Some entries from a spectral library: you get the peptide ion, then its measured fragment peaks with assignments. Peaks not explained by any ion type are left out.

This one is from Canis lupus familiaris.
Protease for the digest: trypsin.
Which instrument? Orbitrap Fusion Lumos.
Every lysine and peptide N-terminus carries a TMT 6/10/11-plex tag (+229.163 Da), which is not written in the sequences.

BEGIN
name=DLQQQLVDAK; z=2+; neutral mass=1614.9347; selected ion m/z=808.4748
#m/z (Th)	height	Annotation
230.170	827	intact tag
257.124	78	internal QQ
345.197	841	b1
376.276	434	y1
430.286	153	a2
447.313	999	y2
458.282	344	b2
558.346	170	a3
562.340	409	y3
586.340	384	b3
661.407	225	y4
714.401	250	b4
774.493	144	y5
799.970	108	parent-NH3++
814.459	115	a5
842.458	280	b5
902.552	86	y6
927.552	61	a6
955.542	250	b6
1030.605	79	y7
1054.609	110	b7
1141.648	61	y8-NH3
1169.643	229	b8
END
Confidence: secure